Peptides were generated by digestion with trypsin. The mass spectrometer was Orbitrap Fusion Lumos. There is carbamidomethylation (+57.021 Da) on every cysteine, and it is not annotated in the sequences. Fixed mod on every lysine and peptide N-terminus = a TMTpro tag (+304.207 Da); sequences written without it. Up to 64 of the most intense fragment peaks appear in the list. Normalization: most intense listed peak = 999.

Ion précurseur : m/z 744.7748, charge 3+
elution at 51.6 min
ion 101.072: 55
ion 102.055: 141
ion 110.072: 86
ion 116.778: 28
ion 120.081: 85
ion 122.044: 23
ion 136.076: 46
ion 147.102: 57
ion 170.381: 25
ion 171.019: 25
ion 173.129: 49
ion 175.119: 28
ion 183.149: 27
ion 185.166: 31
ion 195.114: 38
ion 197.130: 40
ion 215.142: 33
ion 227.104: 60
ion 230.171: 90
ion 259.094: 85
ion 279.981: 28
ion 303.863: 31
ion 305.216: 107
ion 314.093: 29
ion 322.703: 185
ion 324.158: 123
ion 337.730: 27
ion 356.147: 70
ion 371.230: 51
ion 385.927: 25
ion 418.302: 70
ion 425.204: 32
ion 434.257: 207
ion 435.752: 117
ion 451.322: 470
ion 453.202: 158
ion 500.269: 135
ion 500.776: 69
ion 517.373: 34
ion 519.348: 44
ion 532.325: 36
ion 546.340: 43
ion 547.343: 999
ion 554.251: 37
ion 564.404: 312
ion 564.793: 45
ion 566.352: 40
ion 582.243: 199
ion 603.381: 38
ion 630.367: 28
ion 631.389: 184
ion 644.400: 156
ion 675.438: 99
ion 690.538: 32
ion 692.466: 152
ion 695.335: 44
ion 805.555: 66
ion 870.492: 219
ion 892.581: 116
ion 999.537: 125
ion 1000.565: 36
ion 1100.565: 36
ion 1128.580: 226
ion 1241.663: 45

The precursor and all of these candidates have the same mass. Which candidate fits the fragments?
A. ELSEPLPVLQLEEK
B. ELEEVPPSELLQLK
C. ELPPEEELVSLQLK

C

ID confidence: near certain, 99%
Matched peaks:
imm. Q	101.072
imm. E	102.055
internal-PP	195.114
internal-PE	227.104
internal-EE	259.094
cleaved tag	305.216
internal-PPE	324.158
internal-PEE	356.147
b1	434.257
y1	451.322
internal-PPEE	453.202
a2	519.348
b2	547.343
y2	564.404
internal-PPEEE	582.243
b3	644.400
y3-NH3	675.438
y3	692.466
y4	805.555
b5	870.492
y5	892.581
b6	999.537
b7	1128.580
b8	1241.663